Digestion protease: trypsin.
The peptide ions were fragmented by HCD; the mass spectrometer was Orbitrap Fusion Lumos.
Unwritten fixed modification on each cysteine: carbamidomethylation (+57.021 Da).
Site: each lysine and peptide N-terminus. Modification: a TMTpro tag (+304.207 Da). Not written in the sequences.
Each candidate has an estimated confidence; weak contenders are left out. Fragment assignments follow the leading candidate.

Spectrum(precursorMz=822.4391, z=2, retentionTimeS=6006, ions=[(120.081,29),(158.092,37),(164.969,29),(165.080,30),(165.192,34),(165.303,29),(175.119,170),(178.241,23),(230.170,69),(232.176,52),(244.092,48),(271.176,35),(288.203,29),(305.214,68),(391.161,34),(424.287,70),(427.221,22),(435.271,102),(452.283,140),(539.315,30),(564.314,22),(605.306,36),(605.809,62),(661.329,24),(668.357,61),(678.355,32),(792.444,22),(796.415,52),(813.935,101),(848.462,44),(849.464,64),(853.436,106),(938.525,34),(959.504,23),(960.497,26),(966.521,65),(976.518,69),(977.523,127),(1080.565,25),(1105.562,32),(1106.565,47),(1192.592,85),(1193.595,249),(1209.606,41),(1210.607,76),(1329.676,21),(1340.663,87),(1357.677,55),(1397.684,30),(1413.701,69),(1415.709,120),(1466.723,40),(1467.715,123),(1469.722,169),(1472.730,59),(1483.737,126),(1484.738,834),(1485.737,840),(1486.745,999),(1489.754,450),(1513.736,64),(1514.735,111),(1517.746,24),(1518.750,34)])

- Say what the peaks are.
  120.081 (immonium F) | 158.092 (y1-NH3) | 175.119 (y1) | 271.176 (y2-NH3) | 288.203 (y2) | 305.214 (cleaved tag) | 391.161 (int NEF) | 424.287 (a1) | 435.271 (y3) | 452.283 (b1) | 539.315 (b2) | 564.314 (y4) | 661.329 (y5-NH3) | 668.357 (b3) | 678.355 (y5) | 796.415 (b4) | 848.462 (y7) | 853.436 (b5) | 938.525 (a6) | 966.521 (b6) | 976.518 (y8) | 1080.565 (b7) | 1105.562 (y9) | 1192.592 (y10) | 1209.606 (b8)

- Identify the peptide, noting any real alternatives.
  FSEQGINEFLR
Confidence: confident

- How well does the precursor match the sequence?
  Using the theoretical m/z of 822.4393, one obtains an error of -0.2 ppm.

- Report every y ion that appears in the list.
  y1, y2, y3, y4, y5, y7, y8, y9 and y10.

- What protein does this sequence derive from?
  Protein disulfide-isomerase A6 (PDIA6, Q15084), residues 376 to 386.